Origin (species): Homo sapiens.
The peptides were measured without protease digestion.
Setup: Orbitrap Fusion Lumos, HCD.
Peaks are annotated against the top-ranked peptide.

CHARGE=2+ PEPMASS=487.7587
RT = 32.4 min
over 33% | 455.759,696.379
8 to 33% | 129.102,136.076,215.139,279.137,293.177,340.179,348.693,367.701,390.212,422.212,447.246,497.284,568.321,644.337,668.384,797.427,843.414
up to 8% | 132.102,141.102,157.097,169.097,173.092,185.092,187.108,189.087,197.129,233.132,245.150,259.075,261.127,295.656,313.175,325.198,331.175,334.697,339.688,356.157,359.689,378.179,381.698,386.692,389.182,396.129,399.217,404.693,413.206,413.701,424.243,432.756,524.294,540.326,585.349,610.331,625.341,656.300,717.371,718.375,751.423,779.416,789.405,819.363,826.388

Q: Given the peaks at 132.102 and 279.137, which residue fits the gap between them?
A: The peaks are 147.035 apart, matching methionine (M) with oxidation with residue mass 147.035.

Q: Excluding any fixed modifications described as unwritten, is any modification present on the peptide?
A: Yes, this peptide has oxidation on M8.

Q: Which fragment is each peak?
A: 132.102 (y1), 279.137 (y2), 169.097 (b2), 325.198 (b3), 497.284 (b5), 568.321 (b6), 696.379 (b7), 348.693 (b7^2), 843.414 (b8), 422.212 (b8^2), 215.139 (y2-CH4SO), 261.127 (y2-H2O), 389.182 (y3-H2O), 339.688 (b7-H2O^2), 340.179 (b7-NH3^2), 779.416 (b8-CH4SO), 826.388 (b8-NH3), 413.206 (b8-H2O^2), 413.701 (b8-NH3^2), 141.102 (a2), 540.326 (a6), 668.384 (a7), 455.759 (precursor-CH4SO^2), 173.092 (int(AT)), 625.341 (int(PRATAQ))

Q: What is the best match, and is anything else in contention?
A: APRATAQM[+15.9949]L - almost certain

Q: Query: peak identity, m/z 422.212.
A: Peak at m/z 422.212, assigned b8^2: the first 8 residues (APRATAQM), charge 2+.

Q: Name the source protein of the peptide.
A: Lipopolysaccharide-binding protein (LBP, P18428), residues 235 to 243.